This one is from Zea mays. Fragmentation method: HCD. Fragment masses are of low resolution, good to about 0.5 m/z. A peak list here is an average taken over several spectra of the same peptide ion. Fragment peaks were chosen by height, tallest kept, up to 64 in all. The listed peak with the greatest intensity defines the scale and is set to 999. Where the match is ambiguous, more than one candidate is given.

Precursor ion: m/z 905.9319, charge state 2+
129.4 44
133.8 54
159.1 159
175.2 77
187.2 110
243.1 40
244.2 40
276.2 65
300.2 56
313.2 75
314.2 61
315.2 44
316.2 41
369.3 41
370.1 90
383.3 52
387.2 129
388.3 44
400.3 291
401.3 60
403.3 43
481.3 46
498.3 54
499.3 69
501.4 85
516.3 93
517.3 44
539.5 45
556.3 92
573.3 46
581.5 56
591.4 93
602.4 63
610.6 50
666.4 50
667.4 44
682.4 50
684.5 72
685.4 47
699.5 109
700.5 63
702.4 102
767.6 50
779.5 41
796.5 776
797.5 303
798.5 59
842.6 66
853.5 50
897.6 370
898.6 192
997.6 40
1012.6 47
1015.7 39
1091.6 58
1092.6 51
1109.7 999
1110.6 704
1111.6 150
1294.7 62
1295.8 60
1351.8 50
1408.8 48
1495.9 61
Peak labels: 175.2 y1 +R; 400.3 y3 +PQ; 501.4 y4 +T; 602.4 y5 +T; 699.5 y6 +P; 796.5 y7 +P; 897.6 y8 +T; 1012.6 y9 +D; 1109.7 y10 +P; 1294.7 y12 +GQ; 1351.8 y13 +G; 1408.8 y14 +G; 1495.9 y15 +S; 187.2 b2 +SV; 316.2 b3 +E; 403.3 b4 +S; 517.3 b6 +GG; 702.4 b8 +GQ; 1015.7 b11 +PDT; 383.3 y3-NH3; 682.4 y6-NH3; 779.5 y7-NH3; 1091.6 y10-H2O; 499.3 b6-H2O; 556.3 b7-H2O; 684.5 b8-H2O; 997.6 b11-H2O; 159.1 a2; 401.3 y3 M+1; 700.5 y6 M+1; 797.5 y7 M+1; 898.6 y8 M+1; 1110.6 y10 M+1; 1295.8 y12 M+1
Suggested sequence: SVESGGGQPDTPPTTPQR
Chance of being right: 99%
PTMs: none; Elemental formula: C74H119N23O30; Matched intensity: 75%; Cleavages seen: 14 of 17